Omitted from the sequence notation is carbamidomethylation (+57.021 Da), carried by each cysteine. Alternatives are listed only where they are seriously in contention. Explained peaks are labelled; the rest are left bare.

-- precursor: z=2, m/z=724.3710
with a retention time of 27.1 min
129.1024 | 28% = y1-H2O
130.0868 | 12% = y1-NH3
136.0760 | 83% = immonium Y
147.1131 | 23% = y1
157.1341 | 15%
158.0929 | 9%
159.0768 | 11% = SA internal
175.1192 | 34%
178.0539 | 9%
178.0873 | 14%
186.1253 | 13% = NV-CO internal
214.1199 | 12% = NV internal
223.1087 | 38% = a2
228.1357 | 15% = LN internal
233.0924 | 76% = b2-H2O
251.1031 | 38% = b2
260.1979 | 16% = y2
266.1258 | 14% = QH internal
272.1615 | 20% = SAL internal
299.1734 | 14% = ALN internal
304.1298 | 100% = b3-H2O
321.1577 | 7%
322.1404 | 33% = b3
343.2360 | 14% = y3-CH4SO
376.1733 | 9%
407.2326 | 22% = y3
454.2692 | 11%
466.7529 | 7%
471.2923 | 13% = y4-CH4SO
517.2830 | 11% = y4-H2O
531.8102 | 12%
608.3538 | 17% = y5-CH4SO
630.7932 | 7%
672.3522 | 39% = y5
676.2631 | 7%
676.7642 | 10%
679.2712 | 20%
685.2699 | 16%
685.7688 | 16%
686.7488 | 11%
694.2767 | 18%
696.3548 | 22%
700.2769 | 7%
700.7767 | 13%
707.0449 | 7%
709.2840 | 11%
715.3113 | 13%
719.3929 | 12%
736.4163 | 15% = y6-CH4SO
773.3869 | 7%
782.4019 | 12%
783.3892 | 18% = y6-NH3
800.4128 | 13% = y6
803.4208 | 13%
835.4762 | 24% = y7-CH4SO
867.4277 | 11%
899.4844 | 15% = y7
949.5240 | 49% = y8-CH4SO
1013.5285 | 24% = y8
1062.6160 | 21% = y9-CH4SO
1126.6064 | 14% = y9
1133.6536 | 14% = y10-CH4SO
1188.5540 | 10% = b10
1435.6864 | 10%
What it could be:
1. YSALNVQHQM(+15.99)LK [confident, 99%]
Modifications: oxidation on M10
Species: Homo sapiens
Order taken from the database: Y1-S2, H8-Q9

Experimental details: Taxonomy: Homo sapiens. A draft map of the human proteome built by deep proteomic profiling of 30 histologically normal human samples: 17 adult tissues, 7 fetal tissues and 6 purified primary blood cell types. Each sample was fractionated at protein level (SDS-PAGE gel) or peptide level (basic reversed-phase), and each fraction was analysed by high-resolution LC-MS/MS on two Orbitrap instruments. Sample details: clinical group: histologically normal; time: fetal; material: ovary; extract: basic reversed-phase peptide fractionation; method: basic reversed-phase fractionation, LTQ Orbitrap Elite; fraction: 23. Protein digestion was performed with trypsin. Acquired with HCD fragmentation.